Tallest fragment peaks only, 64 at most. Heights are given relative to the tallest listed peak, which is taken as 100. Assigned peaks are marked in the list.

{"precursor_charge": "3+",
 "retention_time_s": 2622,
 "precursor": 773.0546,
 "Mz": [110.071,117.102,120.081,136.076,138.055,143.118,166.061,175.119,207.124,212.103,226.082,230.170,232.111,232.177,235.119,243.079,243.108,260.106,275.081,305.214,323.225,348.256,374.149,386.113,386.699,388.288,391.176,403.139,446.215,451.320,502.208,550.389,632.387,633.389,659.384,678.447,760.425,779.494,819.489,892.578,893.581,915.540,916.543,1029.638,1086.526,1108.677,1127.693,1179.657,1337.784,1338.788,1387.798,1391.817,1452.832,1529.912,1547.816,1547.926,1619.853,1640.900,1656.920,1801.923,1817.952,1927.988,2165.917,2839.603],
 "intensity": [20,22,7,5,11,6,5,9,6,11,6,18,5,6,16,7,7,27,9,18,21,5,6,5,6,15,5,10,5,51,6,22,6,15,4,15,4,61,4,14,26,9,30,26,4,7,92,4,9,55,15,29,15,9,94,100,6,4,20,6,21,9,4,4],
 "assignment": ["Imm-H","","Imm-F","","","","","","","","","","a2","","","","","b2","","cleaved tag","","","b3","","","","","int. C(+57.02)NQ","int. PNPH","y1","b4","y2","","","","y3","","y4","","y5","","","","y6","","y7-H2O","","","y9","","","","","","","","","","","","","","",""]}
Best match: VC(+57.02)NQC(+57.02)GFNPNPHLTQVK(+304.21) - 99%
Modifications: carbamidomethylation on C2, carbamidomethylation on C5 and a TMTpro tag on K17; Molecular formula: C93[13C]7H158N28[15N]2O29S2; Monoisotopic mass: 2316.1428 Da; Precursor error: -0.4 ppm; Share of listed intensity explained: 28%; Backbone bonds with an ion: 10 of 16; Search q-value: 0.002; Organism: Rattus norvegicus; Residues whose order the peaks leave open: V1-C2, C5-N8, P9-P11

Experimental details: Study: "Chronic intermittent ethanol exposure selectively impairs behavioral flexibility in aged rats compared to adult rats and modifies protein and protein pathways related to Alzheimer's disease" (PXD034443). The sample was sourced from Rattus norvegicus. The protease used was trypsin. The data come from Q Exactive HF.